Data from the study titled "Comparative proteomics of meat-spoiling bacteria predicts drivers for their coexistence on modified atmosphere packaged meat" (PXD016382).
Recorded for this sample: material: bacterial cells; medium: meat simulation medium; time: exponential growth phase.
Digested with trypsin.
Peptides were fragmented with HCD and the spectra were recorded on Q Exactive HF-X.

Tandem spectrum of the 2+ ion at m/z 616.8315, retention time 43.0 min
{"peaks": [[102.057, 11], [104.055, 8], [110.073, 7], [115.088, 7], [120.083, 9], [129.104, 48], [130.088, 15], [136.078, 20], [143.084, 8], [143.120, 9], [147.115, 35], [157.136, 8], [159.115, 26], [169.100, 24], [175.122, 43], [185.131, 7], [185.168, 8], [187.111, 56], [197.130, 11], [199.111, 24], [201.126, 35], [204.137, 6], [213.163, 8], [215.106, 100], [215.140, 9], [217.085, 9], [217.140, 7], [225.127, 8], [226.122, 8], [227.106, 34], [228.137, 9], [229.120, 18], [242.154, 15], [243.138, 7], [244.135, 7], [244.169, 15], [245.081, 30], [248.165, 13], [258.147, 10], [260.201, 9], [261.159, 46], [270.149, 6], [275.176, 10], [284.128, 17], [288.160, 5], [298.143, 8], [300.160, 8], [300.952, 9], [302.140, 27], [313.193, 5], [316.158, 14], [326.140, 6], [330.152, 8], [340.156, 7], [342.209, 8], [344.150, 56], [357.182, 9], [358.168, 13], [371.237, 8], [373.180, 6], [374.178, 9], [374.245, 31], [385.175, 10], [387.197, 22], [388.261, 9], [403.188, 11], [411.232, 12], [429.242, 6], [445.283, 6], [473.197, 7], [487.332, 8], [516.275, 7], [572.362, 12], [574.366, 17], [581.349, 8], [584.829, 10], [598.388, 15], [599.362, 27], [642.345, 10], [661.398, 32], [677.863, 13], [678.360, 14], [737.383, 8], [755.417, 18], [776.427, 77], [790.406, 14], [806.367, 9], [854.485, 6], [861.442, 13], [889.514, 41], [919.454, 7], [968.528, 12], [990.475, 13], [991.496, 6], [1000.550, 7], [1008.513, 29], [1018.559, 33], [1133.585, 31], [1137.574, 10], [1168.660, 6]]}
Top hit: VDELDSSIINK
Estimated probability: 99%
Next best: none
Modified residues: none | Chemical formula: C52H89N13O21 | Explained intensity: 44% | Bond coverage: 10 of 10 | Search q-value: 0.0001 | From protein: Uncharacterized protein (CNY62_02905, A0A291BW23) | Protein's organism: Brochothrix thermosphacta | Order not shown by the fragments: none
Peak annotations:
  102.06 imm. E
  129.10 y1-H2O
  130.09 y1-NH3
  147.12 y1
  187.11 a2
  215.11 b2
  244.14 y2-NH3
  261.16 y2
  270.15 internal-SSI-H2O
  288.16 internal-SSI
  316.16 a3
  326.14 b3-H2O
  340.16 internal-DEL-H2O
  344.15 b3
  358.17 internal-DEL
  374.25 y3
  403.19 internal-LDSS
  473.20 internal-DELD
  487.33 y4
  574.37 y5
  661.40 y6
  776.43 y7
  889.51 y8
  1000.55 y9-H2O
  1018.56 y9
  1133.59 y10